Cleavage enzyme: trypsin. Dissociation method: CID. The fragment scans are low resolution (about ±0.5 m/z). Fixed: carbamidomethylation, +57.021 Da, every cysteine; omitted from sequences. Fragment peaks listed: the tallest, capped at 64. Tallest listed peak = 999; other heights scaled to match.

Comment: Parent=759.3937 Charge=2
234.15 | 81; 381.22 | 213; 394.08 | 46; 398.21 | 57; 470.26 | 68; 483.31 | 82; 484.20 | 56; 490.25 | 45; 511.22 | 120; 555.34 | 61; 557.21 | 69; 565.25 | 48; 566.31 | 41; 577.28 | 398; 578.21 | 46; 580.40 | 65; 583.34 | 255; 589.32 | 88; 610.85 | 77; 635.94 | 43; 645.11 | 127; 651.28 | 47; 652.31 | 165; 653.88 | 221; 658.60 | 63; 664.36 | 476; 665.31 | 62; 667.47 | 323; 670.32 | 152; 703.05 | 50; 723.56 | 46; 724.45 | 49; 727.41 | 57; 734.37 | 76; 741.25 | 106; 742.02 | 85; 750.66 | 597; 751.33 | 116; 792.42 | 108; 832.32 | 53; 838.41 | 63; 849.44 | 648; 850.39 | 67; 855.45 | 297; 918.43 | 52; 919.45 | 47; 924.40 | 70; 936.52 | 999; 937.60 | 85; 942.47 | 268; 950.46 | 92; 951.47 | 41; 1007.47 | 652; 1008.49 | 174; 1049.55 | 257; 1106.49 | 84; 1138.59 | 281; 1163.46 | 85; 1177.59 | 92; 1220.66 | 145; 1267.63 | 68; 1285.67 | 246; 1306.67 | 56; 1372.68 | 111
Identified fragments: y4 490.25, y6 +ED 734.37, y7 +D 849.44, y8 +T 950.46, y9 +G 1007.47, y10 +V 1106.49, y11 +G 1163.46, y12 +G 1220.66, y12^2+ 610.85, y13^2+ +L 667.47, y14^2+ +A 703.05, b6 511.22, y7-17 832.32, b5-18 394.08, b8-18 651.28, a6 483.31, p-18^2+ 750.66, y7 13C 850.39, y8 13C 951.47, y9 13C 1008.49
Assignment: LALGGVGTDEDTLTR [0.99]
Mods: none | Theoretical neutral mass: 1516.7733 Da | Precursor mass error: -0.3 ppm | Matched intensity: 35% | Backbone bonds with an ion: 10 of 14 | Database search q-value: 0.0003 | Neutral mass: 1516.773 Da